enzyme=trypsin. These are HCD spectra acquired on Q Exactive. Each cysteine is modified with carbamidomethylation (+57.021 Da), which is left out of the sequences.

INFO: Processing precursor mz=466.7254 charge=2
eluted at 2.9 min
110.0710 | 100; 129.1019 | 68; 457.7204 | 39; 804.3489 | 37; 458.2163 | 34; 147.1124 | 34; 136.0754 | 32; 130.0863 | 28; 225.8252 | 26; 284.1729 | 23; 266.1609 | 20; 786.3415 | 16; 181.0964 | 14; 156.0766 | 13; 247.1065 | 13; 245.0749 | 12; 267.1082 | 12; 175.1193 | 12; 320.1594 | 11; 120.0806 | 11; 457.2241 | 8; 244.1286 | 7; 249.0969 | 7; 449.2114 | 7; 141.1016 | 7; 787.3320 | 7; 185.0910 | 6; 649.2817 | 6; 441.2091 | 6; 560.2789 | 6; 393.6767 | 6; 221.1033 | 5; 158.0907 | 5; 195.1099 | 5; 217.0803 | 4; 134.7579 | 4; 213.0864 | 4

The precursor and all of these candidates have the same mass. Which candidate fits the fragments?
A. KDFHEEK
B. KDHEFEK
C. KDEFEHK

Answer: C

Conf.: 98%
Annotated peaks:
m/z 147.1124: y1
m/z 284.1729: y2
m/z 560.2789: y4
m/z 804.3489: y6
m/z 244.1286: b2
m/z 649.2817: b5
m/z 786.3415: b6
m/z 393.6767: b6^2
m/z 129.1019: y1-H2O
m/z 130.0863: y1-NH3
m/z 266.1609: y2-H2O
m/z 787.3320: y6-NH3
m/z 457.7204: prec-H2O^2
m/z 458.2163: prec-NH3^2
m/z 217.0803: int DE-CO
m/z 245.0749: int DE
m/z 249.0969: int EH-H2O
m/z 267.1082: int EH
m/z 110.0710: Imm-H
m/z 120.0806: Imm-F